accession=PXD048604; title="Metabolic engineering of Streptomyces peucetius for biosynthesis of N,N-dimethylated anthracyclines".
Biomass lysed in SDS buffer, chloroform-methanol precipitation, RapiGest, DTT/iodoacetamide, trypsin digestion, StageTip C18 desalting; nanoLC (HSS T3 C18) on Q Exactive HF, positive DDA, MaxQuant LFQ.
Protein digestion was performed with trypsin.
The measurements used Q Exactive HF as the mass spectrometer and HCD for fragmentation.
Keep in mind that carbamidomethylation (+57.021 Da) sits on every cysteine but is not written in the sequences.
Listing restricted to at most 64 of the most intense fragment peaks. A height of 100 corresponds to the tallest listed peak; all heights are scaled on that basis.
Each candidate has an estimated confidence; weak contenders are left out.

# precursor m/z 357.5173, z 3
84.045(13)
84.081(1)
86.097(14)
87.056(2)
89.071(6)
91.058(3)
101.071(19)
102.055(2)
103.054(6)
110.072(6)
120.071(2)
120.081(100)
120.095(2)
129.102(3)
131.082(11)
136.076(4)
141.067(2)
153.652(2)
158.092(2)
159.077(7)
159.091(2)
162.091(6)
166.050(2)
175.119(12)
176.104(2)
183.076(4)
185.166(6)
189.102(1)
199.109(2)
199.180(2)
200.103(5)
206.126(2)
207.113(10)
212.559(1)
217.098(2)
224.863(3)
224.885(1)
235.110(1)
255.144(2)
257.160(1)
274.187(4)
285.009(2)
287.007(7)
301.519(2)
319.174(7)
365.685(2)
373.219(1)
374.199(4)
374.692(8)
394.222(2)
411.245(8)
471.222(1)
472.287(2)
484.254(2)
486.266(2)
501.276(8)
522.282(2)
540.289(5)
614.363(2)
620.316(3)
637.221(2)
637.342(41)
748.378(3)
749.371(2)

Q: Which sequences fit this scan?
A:
1. FSAQPEHVR (0.99)

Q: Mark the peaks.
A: 84.045: immonium E-H2O; 101.071: immonium Q; 102.055: immonium E; 110.072: immonium H; 120.081: immonium F; 131.082: internal SA-CO; 141.067: internal SA-H2O; 158.092: y1-NH3; 159.077: internal SA; 175.119: y1; 200.103: internal AQ; 206.126: y3^2; 207.113: a2; 217.098: b2-H2O; 235.110: b2; 257.160: y2-NH3; 274.187: y2; 319.174: y5^2; 374.199: y6-H2O^2; 374.692: y6-NH3^2; 394.222: y3-NH3; 411.245: y3; 522.282: y4-H2O; 540.289: y4; 620.316: y5-NH3; 637.342: y5; 748.378: y6-NH3